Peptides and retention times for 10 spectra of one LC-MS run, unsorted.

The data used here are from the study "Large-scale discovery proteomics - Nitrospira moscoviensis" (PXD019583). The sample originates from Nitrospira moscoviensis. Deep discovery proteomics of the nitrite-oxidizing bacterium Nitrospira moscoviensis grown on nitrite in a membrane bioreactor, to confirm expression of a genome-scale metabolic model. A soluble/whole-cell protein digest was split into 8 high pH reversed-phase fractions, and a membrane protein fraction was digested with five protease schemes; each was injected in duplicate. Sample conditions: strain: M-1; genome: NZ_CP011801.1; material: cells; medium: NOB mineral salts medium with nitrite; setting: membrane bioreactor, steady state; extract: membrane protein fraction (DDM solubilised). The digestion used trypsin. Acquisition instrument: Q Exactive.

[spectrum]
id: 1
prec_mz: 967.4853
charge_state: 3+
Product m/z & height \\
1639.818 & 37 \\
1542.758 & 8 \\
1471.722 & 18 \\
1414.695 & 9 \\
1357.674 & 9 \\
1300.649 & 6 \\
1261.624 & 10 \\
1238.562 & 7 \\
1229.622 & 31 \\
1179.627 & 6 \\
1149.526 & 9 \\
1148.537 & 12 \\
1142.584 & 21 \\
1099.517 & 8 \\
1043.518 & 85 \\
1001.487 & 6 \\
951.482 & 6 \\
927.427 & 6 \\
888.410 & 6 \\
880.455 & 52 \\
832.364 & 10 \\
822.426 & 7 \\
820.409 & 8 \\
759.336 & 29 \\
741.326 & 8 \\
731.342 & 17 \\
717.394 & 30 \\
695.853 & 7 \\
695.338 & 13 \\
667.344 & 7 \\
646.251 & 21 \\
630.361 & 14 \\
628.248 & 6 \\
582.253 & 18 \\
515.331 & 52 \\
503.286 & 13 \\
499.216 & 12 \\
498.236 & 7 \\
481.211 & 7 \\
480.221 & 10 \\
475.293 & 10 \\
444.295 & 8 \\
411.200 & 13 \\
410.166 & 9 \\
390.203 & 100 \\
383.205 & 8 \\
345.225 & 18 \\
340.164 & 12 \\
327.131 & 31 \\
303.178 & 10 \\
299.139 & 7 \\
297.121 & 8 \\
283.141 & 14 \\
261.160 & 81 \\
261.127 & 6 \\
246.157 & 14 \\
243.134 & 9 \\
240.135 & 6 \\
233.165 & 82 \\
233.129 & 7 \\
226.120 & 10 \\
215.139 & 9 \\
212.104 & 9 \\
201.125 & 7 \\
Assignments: 246.16 y2 +AR, 345.23 y3 +V, 444.30 y4 +V, 515.33 y5 +A, 630.36 y6 +D, 717.39 y7 +S, 880.46 y8 +Y, 1043.52 y9 +Y, 1142.58 y10 +V, 1229.62 y11 +S, 1300.65 y12 +A, 1357.67 y13 +G, 1414.70 y14 +G, 1471.72 y15 +G, 1542.76 y16 +A, 1639.82 y17 +P, 820.41 y17 2+, 261.16 b2 +FI, 390.20 b3 +E, 503.29 b4 +I, 1001.49 b10, 1148.54 b11 +M[Oxidation], 1261.62 b12 +L, 233.17 a2, 475.29 a4, 212.10 int(PGG), 215.14 int(IE-CO), 226.12 int(PAG), 243.13 int(IE), 261.13 int(M[Oxidation]L), 283.14 int(PAGG), 327.13 int(PGGD), 340.16 int(PAGGG), 411.20 int(PAGGGA), 499.22 int(PGGDTA)
Best match: FIEIPGGDTAM[Oxidation]LPAGGGASVYYSDAVVAR, probability 0.90
Retention time: 35.1 min

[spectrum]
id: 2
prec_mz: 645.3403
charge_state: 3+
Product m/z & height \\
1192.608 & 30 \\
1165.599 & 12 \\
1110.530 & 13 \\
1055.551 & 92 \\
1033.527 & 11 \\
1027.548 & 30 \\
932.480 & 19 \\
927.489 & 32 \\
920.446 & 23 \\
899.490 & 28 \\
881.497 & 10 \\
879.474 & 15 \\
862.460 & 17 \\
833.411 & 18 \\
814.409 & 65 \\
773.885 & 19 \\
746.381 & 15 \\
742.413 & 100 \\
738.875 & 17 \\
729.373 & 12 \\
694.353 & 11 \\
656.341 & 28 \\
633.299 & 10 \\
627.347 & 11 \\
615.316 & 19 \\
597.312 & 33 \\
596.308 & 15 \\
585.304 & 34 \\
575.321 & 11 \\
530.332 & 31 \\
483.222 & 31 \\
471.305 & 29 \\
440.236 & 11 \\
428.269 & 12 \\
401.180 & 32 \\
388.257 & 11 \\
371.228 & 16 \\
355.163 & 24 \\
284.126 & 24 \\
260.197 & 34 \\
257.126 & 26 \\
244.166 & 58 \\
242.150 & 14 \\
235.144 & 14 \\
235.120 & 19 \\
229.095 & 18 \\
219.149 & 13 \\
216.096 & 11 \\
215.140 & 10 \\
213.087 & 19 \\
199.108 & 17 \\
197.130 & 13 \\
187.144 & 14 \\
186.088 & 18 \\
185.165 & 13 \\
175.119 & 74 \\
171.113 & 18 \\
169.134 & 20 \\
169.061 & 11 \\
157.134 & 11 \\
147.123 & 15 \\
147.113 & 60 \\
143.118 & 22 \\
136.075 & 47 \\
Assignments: 147.11 y1 +K, 260.20 y2 +L, 388.26 y3 +Q, 530.33 y5 +AA, 742.41 y7 +PD, 879.47 y8 +H, 440.24 y8 2+, 401.18 b3 +RED, 585.30 b5 +AI, 656.34 b6 +A, 814.41 b8 +TG, 927.49 b9 +L, 1055.55 b10 +Q, 1192.61 b11 +H, 773.89 b15 2+, 371.23 y3-NH3, 627.35 y6-H2O, 729.37 b14-H2O 2+, 143.12 int(GL-CO), 171.11 int(GL), 213.09 int(PD), 235.12 int(HP), 242.15 int(LQ), 284.13 int(PDA), 355.16 int(PDAA), 483.22 int(PDAAQ), 596.31 int(PDAAQL)
Best match: REDAIATGLQHPDAAQLK, probability 0.99
Retention time: 17.3 min

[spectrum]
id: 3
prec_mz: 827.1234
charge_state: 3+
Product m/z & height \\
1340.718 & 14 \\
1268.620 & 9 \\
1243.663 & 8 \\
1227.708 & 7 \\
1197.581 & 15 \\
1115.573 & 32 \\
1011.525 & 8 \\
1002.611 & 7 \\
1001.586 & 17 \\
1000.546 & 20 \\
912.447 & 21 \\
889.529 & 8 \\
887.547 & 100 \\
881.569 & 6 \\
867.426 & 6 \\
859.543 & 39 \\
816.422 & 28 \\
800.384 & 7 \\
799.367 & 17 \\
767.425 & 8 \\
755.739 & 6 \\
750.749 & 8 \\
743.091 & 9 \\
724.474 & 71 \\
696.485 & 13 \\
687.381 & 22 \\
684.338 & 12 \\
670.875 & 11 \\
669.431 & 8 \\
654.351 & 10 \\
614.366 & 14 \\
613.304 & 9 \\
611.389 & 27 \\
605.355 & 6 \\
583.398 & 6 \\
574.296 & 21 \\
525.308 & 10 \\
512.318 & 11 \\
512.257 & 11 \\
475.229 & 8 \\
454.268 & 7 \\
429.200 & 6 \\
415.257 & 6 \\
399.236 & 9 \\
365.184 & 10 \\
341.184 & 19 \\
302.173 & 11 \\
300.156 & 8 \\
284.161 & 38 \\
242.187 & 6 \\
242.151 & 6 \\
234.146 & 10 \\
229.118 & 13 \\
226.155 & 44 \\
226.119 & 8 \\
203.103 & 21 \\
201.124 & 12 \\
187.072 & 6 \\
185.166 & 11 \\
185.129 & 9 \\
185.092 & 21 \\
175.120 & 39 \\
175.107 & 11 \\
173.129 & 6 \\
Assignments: 234.15 y2 +SK, 365.18 y3 +M, 512.26 y4 +F, 613.30 y5 +T, 684.34 y6 +A, 799.37 y7 +D, 912.45 y8 +I, 1011.53 y9 +V, 1197.58 y11 +GE, 1268.62 y12 +A, 203.10 b2 +TT, 302.17 b3 +V, 415.26 b4 +L, 185.09 b2-H2O, 284.16 b3-H2O, 175.11 a2, 300.16 int(IDA)
Best match: TTVLKDKIALQAGEVIDATFMSK, probability 0.99
Retention time: 33.7 min

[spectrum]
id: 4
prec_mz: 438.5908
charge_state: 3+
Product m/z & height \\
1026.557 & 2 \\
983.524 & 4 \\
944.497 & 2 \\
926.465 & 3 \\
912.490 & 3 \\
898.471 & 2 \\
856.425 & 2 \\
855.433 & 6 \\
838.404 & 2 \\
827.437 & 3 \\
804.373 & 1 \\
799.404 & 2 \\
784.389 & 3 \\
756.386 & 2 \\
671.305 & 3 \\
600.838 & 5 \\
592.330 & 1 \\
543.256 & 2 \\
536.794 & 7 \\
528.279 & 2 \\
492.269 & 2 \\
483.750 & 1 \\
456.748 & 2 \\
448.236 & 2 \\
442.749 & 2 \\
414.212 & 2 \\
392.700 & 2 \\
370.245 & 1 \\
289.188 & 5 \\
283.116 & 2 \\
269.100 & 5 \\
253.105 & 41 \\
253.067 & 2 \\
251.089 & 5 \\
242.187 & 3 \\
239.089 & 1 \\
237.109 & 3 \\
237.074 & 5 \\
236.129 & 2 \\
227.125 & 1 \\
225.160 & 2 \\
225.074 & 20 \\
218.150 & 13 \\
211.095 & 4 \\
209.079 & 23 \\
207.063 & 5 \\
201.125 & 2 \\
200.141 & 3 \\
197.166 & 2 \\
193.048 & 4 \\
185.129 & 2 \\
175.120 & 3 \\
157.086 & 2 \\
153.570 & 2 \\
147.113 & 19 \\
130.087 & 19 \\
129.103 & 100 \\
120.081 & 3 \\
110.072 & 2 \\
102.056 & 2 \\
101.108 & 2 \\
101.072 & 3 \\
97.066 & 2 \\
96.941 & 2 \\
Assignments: 147.11 y1 +K, 218.15 y2 +A, 289.19 y3 +A, 536.79 y9 2+, 600.84 y10 2+ +K, 242.19 b2 +LK, 370.25 b3 +Q, 912.49 b7, 456.75 b7 2+, 129.10 y1-H2O, 130.09 y1-NH3, 200.14 y2-H2O, 201.13 y2-NH3, 528.28 y9-NH3 2+, 592.33 y10-NH3 2+, 225.16 b2-NH3, 448.24 b7-NH3 2+, 414.21 int(QER), 543.26 int(QERE), 101.07 Imm-Q, 101.11 Imm-K, 102.06 Imm-E
Best match: LKQEREQLAAK, probability 0.99
Retention time: 4.3 min

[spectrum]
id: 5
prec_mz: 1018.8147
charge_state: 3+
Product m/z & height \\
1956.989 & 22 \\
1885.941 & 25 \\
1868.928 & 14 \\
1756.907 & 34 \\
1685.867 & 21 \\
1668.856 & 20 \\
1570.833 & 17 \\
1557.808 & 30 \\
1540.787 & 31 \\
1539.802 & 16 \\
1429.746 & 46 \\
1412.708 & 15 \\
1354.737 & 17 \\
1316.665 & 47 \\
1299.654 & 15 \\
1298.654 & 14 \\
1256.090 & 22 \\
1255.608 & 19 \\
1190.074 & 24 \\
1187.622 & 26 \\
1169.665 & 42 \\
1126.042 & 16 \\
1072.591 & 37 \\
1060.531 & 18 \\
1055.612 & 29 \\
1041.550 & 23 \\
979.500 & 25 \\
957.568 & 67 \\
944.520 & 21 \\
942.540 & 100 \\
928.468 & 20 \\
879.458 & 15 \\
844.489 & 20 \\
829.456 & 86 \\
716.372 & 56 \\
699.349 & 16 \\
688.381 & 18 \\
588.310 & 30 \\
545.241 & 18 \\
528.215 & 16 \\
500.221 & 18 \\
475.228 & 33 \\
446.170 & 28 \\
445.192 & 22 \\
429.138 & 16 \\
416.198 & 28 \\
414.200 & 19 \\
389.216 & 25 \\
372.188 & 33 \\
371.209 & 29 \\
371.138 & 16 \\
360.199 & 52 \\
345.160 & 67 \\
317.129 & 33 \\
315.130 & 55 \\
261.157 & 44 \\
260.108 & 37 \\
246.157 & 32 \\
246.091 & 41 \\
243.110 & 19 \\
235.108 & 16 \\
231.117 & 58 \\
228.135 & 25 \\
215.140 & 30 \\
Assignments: 261.16 y2 +NK, 389.22 y3 +Q, 688.38 y5 +WI, 844.49 y6 +R, 957.57 y7 +L, 1072.59 y8 +D, 1187.62 y9 +D, 1316.67 y10 +E, 1429.75 y11 +L, 1557.81 y12 +Q, 1685.87 y13 +Q, 1756.91 y14 +A, 1885.94 y15 +E, 1956.99 y16 +A, 1060.53 y17 2+ +Y, 1126.04 y18 2+ +M, 1190.07 y20 2+ +GA, 1255.61 y21 2+ +M, 231.12 b2 +VM, 345.16 b3 +N, 416.20 b4 +A, 545.24 b5 +E, 372.19 y3-NH3, 1298.65 y10-H2O, 1539.80 y12-H2O, 1540.79 y12-NH3, 1668.86 y13-NH3, 1868.93 y15-NH3, 528.22 b5-NH3, 235.11 int(YA), 243.11 int(QN), 246.09 int(MN), 260.11 int(MGA), 315.13 int(NAE), 317.13 int(MNA), 446.17 int(MNAE), 1299.65 y10-H2O iso1
Best match: VMNAEMGAMYAEAQQLEDDLRWIQNK, probability 0.99
Retention time: 40.0 min

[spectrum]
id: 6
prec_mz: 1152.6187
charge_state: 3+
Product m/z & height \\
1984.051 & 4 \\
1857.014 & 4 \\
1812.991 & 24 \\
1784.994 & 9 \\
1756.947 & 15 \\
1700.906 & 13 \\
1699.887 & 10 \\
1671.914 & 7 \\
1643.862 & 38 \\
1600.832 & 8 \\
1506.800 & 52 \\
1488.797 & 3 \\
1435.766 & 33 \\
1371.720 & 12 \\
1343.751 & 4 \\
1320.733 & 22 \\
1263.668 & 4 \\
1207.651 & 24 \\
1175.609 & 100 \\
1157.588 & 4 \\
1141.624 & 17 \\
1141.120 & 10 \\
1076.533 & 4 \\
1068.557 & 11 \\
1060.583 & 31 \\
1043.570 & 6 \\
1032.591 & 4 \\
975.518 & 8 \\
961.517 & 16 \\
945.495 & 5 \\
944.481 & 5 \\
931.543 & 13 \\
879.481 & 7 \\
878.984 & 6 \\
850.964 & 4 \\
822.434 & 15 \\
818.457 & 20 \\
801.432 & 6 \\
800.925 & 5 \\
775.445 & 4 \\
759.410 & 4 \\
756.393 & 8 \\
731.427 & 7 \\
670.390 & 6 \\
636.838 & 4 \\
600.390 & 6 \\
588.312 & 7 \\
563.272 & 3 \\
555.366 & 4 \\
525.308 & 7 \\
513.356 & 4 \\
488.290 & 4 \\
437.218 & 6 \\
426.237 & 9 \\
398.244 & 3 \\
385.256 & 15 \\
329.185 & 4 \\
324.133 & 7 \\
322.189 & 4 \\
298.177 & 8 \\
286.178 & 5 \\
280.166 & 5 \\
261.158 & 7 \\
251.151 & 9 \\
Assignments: 385.26 y3 +PIR, 513.36 y4 +K, 600.39 y5 +S, 731.43 y6 +M, 818.46 y7 +S, 931.54 y8 +I, 1207.65 y10 +FE, 1320.73 y11 +L, 1435.77 y12 +D, 1506.80 y13 +A, 1643.86 y14 +H, 822.43 y14 2+, 1756.95 y15 +L, 878.98 y15 2+, 1984.05 y18 +GAV, 1141.12 y21 2+ +PVT, 286.18 b3 +TAL, 555.37 b5 +LR, 670.39 b6 +D, 961.52 b8 +YQ, 1060.58 b9 +V, 1175.61 b10 +D, 588.31 b10 2+, 636.84 b11 2+ +P, 1371.72 b12 +V, 1600.83 b15 +TGA, 800.93 b15 2+, 1699.89 b16 +V, 1812.99 b17 +L, 975.52 b18 2+ +H, 1068.56 b20 2+ +AD, 801.43 y7-NH3, 1488.80 y13-H2O, 944.48 b8-NH3, 1043.57 b9-NH3, 1157.59 b10-H2O, 756.39 b14-H2O 2+, 1032.59 a9, 1671.91 a16, 1784.99 a17, 251.15 int(LH), 261.16 int(LF), 280.17 int(PVT-H2O), 298.18 int(PVT), 322.19 int(LHA), 324.13 int(HAD), 329.19 int(VTGA), 426.24 int(PVTGA), 437.22 int(LHAD), 525.31 int(PVTGAV), 879.48 y15 2+ iso1, 1141.62 y21 2+ iso1
Best match: TALLRDYQVDPVTGAVLHADLFEISMSKPIR, probability 0.99
Retention time: 36.6 min

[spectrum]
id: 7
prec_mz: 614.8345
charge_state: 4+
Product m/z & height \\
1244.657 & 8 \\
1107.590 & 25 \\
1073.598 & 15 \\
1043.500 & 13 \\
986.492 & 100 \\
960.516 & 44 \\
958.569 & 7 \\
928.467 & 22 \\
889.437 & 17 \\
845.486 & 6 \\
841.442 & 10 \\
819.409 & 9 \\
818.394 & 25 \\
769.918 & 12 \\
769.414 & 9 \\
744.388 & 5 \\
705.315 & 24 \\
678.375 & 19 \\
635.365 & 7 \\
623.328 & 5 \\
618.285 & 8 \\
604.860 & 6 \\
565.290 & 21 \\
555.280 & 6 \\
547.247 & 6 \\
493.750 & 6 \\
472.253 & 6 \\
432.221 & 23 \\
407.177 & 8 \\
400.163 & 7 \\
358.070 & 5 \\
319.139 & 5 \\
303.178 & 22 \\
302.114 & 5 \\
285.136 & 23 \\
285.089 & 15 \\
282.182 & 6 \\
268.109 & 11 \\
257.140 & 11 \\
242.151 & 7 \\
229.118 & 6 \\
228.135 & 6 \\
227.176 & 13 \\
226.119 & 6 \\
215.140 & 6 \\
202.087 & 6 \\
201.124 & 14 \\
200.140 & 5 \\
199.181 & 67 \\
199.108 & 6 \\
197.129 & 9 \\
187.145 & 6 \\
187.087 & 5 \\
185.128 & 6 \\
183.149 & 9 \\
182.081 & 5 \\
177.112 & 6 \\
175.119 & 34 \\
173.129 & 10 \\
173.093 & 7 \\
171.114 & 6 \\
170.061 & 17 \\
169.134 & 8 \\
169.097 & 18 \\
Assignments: 175.12 y1 +R, 303.18 y2 +Q, 432.22 y3 +E, 547.25 y4 +D, 618.29 y5 +A, 705.32 y6 +S, 818.39 y7 +L, 889.44 y8 +A, 986.49 y9 +P, 493.75 y9 2+, 227.18 b2 +LL, 958.57 b8, 199.18 a2, 169.10 int(PA), 173.13 int(LS-CO), 185.13 int(AL), 201.12 int(LS), 229.12 int(DL), 257.14 int(FH-CO), 282.18 int(PAL), 285.14 int(FH), 400.16 int(DFH), 472.25 int(SLRD), 555.28 int(PALSAD)
Best match: LLSLRDLFIDFHPALSADEQR, probability 0.90
Retention time: 38.2 min

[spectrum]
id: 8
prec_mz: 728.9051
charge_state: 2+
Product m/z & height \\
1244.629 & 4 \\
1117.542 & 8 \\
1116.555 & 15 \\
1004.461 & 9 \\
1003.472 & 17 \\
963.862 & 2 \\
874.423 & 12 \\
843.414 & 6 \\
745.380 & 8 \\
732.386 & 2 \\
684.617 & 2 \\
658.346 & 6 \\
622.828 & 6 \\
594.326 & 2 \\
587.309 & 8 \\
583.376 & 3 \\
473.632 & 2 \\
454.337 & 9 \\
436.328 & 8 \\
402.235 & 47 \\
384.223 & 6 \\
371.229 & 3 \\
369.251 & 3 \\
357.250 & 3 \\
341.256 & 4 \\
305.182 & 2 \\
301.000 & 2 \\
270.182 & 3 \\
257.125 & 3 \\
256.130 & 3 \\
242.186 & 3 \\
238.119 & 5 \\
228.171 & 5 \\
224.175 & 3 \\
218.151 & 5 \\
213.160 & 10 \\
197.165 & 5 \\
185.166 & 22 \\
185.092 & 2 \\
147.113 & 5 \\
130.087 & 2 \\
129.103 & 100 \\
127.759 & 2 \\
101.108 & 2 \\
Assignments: 147.11 y1 +K, 218.15 y2 +A, 305.18 y3 +S, 402.24 y4 +P, 587.31 y6 +GQ, 658.35 y7 +A, 745.38 y8 +S, 874.42 y9 +E, 1003.47 y10 +E, 1116.56 y11 +L, 1244.63 y12 +K, 622.83 y12 2+, 213.16 b2 +LV, 341.26 b3 +K, 454.34 b4 +L, 583.38 b5 +E, 129.10 y1-H2O, 130.09 y1-NH3, 384.22 y4-H2O, 436.33 b4-H2O, 185.17 a2, 185.09 int(PS), 228.17 int(VK), 238.12 int(PSA-H2O), 242.19 int(KL), 256.13 int(PSA), 257.13 int(AGQ), 371.23 int(KLE), 101.11 Imm-K
Best match: LVKLEESAGQPSAK, probability 0.99
Retention time: 11.6 min

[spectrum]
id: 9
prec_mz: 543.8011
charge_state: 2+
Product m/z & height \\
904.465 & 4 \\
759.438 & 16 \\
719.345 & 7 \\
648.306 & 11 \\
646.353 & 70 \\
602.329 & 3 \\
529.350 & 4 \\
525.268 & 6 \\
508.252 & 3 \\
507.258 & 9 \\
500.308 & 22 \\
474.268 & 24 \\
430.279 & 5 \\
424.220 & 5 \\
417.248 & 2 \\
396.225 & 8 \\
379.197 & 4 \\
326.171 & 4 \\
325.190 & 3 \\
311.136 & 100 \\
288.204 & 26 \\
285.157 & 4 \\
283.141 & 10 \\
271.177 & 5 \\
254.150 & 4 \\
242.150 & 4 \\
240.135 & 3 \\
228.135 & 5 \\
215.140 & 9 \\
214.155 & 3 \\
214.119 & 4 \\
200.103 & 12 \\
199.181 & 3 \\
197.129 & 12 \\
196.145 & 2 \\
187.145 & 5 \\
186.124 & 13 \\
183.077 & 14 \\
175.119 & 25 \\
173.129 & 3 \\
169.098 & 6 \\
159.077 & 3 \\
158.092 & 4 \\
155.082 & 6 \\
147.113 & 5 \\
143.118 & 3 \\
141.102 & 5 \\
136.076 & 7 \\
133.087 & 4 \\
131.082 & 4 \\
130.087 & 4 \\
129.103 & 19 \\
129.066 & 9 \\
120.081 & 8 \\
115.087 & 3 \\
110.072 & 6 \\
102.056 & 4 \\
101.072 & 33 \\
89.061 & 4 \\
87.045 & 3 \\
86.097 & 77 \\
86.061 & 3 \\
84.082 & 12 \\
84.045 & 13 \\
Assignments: 175.12 y1 +R, 288.20 y2 +L, 417.25 y3 +E, 474.27 y4 +G, 646.35 y6 +TA, 759.44 y7 +I, 200.10 b2 +QA, 158.09 y1-NH3, 271.18 y2-NH3, 183.08 b2-NH3, 311.14 b3-NH3, 424.22 b4-NH3, 525.27 b5-NH3, 101.07 a1, 129.07 int(AG), 187.15 int(IT-CO), 197.13 int(IT-H2O), 214.16 int(QI-CO), 215.14 int(IT), 242.15 int(QI), 84.05 Imm-E-H2O, 86.10 Imm-L/I, 102.06 Imm-E
Best match: QAQITAGELR, probability 0.99
Retention time: 21.7 min

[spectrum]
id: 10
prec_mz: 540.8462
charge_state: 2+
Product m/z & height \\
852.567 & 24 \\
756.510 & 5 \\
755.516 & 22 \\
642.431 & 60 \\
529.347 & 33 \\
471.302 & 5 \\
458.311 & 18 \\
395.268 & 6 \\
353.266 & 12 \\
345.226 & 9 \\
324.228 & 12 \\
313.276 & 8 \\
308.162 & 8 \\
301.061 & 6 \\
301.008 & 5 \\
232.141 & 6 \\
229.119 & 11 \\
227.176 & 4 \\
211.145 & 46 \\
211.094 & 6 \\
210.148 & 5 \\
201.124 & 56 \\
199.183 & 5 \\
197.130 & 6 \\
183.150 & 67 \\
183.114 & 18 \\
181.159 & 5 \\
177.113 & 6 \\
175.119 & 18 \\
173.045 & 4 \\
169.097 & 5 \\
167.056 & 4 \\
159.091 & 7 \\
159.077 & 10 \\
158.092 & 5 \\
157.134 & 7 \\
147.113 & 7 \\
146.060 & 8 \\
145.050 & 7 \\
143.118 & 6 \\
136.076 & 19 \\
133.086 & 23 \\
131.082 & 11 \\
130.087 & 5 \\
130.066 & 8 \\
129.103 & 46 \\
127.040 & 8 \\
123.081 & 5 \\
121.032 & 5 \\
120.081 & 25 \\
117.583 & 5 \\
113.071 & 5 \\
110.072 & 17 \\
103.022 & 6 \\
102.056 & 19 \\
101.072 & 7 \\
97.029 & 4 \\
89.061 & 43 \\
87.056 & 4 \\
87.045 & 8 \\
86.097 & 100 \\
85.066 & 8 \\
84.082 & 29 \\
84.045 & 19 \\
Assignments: 175.12 y1 +R, 232.14 y2 +G, 345.23 y3 +I, 458.31 y4 +L, 529.35 y5 +A, 642.43 y6 +L, 755.52 y7 +L, 852.57 y8 +P, 229.12 b2 +EV, 158.09 y1-NH3, 308.16 b3-H2O, 102.06 a1, 201.12 a2, 324.23 int(PLL), 395.27 int(PLLA), 84.05 Imm-E-H2O, 86.10 Imm-L/I
Best match: EVPLLALIGR, probability 0.99
Retention time: 36.9 min